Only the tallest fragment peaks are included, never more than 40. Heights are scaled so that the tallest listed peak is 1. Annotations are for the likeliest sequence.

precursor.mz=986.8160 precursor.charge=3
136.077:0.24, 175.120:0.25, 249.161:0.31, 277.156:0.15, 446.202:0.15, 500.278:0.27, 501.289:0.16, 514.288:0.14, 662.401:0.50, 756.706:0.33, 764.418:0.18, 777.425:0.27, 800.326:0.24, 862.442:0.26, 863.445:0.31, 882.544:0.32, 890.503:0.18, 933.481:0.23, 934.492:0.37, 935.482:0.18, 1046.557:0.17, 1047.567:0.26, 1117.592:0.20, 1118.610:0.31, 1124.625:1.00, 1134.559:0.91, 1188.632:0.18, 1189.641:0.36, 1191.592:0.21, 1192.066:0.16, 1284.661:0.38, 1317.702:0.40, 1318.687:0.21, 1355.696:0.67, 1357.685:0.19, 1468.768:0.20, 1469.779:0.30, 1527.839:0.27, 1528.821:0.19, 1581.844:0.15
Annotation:
Y immonium 136.077
y1 175.120
a2 249.161
b2 277.156
y9 2+ 514.288
y6 662.401
y7 777.425
y8 890.503
y10 1124.625
y20 2+ 1134.559
y21 2+ 1191.592
y11 1284.661
y12 1355.696
y13 1468.768
y13 13C 1469.779
y14 1581.844
Suggested sequence: LYGGSVNPGNC[Carbamidomethyl]EELIAC[Carbamidomethyl]PHIDGLFIGR - 99%
Theoretical neutral mass: 2957.4164 Da | Matched intensity: 50% | Bonds covered: 13 of 26 | Source protein: L-erythrulose-1-phosphate isomerase (eryH, P0C119) | Residues: 208-234 | Neutral mass: 2957.426 Da | Termini: one end was not made by the enzyme | Stretches of unproven order: L1-Y2, G3-V6, P8-E13, G22-G26

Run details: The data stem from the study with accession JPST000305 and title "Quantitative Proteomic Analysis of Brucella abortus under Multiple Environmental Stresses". The material is from Brucella abortus. Cells were washed, sonicated in lysis buffer, then proteins were reduced, alkylated and trypsin-digested in solution. Nano-LC C18, 195 min gradient, Q Exactive HF, data-dependent top-15 HCD, label-free quantification with Proteome Discoverer/SEQUEST. Conditions of this sample: strain: 104-M; material: cells. Digestion was done with trypsin.